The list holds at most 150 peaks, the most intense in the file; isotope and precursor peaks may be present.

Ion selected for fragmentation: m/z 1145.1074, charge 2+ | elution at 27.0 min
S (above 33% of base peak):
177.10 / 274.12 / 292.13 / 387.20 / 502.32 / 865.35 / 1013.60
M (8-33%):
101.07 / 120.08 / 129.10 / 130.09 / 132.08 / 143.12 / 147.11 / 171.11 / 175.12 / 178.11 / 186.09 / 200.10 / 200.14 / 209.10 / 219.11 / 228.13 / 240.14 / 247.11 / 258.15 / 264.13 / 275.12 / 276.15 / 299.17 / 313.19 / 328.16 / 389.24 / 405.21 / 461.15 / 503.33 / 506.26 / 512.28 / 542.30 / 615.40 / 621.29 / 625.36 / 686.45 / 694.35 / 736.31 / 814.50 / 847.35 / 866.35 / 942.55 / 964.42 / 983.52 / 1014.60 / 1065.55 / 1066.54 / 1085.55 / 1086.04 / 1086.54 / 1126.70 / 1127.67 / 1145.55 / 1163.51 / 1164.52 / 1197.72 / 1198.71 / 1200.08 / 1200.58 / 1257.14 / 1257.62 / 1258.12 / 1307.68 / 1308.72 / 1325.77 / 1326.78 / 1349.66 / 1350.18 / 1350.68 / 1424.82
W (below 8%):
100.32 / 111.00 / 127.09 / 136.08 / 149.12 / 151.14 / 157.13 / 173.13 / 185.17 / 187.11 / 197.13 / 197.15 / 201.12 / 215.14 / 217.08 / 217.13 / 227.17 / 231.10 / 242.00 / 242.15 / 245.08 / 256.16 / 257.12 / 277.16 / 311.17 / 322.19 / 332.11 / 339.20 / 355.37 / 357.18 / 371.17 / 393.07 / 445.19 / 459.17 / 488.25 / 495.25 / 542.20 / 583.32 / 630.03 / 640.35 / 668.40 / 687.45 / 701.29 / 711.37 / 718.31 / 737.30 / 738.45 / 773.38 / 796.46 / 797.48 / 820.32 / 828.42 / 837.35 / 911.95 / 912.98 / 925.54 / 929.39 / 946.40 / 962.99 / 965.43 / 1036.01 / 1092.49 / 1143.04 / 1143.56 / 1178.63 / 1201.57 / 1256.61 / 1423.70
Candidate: [Carbamidomethyl]-FSLTDDEVQALAQQAILIEK
Confidence: 0.40
Measured neutral mass: 2288.200 Da
Interpreted peaks: {"101.07": "imm(Q)", "120.08": "imm(F)", "129.10": "y1-18", "130.09": "y1-17", "147.11": "y1", "173.13": "internal SL-28", "177.10": "a1", "178.11": "a1 M+1", "197.13": "internal LT-18", "200.10": "internal QA", "200.14": "internal VQ-28", "201.12": "internal SL", "215.14": "internal LT", "217.08": "internal TD", "227.17": "internal IL", "228.13": "internal VQ", "245.08": "internal DE", "256.16": "internal ALA", "257.12": "internal QQ", "258.15": "y2-18", "264.13": "a2", "274.12": "b2-18", "275.12": "b2-18 M+1", "276.15": "y2", "277.16": "y2 M+1", "292.13": "b2", "299.17": "internal VQA", "313.19": "internal QAL", "328.16": "internal AQQ", "332.11": "internal TDD", "357.18": "internal EVQ", "387.20": "b3-18", "389.24": "y3", "405.21": "b3", "445.19": "internal LTDD", "459.17": "internal DDEV", "461.15": "internal TDDE", "488.25": "b4-18", "502.32": "y4", "503.33": "y4 M+1", "506.26": "b4", "615.40": "y5", "621.29": "b5", "686.45": "y6", "687.45": "y6 M+1", "718.31": "b6-18", "736.31": "b6", "737.30": "b6 M+1", "797.48": "y7-17", "814.50": "y7", "847.35": "b7-18", "865.35": "b7", "866.35": "b7 M+1", "925.54": "y8-17", "942.55": "y8", "946.40": "b8-18", "964.42": "b8", "965.43": "b8 M+1", "1013.60": "y9", "1014.60": "y9 M+1", "1197.72": "y11", "1325.77": "y12", "1326.78": "y12 M+1"}

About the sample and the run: Enzyme: trypsin. Instrument: Q Exactive HF, HCD.